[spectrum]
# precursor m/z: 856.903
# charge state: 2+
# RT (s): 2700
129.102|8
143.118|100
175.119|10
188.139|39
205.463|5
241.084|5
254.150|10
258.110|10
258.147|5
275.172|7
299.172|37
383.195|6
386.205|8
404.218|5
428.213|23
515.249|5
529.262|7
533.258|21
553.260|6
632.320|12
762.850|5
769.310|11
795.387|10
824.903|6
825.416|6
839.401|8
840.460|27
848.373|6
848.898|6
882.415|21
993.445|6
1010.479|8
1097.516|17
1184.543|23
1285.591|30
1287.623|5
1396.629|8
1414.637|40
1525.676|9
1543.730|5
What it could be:
* [+57.0215]-LQETSSQSYVEEQK	0.70
Explained peaks:
129.102  y1-H2O
143.118  a1
258.110  int. QE
258.147  y2-NH3
275.172  y2
299.172  b2
386.205  y3-H2O
404.218  y3
428.213  b3
515.249  y4-H2O
529.262  b4
533.258  y4
632.320  y5
762.850  y13-H2O++
795.387  y6
882.415  y7
993.445  y8-NH3
1010.479  y8
1097.516  y9
1184.543  y10
1285.591  y11
1396.629  y12-H2O
1414.637  y12
1525.676  y13-NH3

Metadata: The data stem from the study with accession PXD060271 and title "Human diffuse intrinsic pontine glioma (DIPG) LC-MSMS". Taxon: Homo sapiens. Recorded for this sample: material: cells; extract: anti-Flag immunoprecipitation. Enzyme: trypsin. Mass spectrometer: Q Exactive HF. Fragmentation method: HCD.